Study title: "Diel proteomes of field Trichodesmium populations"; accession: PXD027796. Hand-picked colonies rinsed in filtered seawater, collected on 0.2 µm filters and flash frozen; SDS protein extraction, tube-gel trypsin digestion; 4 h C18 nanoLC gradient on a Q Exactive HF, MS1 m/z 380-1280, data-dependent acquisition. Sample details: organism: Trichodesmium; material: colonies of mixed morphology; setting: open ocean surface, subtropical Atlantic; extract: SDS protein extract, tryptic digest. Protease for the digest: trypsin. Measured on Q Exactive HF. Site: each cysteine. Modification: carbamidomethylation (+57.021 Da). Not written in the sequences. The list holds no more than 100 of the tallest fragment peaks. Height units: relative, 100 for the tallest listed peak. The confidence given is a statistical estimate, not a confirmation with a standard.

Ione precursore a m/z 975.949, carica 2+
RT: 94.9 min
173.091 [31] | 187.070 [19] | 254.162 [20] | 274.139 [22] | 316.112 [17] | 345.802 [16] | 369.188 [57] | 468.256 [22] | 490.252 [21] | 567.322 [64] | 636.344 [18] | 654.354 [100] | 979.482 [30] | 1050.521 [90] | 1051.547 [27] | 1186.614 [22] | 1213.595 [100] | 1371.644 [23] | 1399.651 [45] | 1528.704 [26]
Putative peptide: RPDVVSPGGNAYGEEMTAT - high, 99%
Mods: none | Monoisotopic mass: 1949.8789 Da | Intensity explained: 89% | Backbone bonds with an ion: 10 of 18 | Precursor neutral mass: 1949.883 Da | Peptide ends: one end was not made by the enzyme | Stretches of unproven order: R1-P2, P7-N10, G13-E14, M16-T19
Identified fragments:
m/z 173.091: y(2)-H2O
m/z 187.070: internal GE
m/z 254.162: b(2)
m/z 274.139: y(3)-H2O
m/z 316.112: internal GEE
m/z 369.188: b(3)
m/z 468.256: b(4)
m/z 490.252: b(10)++
m/z 567.322: b(5)
m/z 636.344: b(6)-H2O
m/z 654.354: b(6)
m/z 979.482: b(10)
m/z 1050.521: b(11)
m/z 1213.595: b(12)
m/z 1399.651: b(14)
m/z 1528.704: b(15)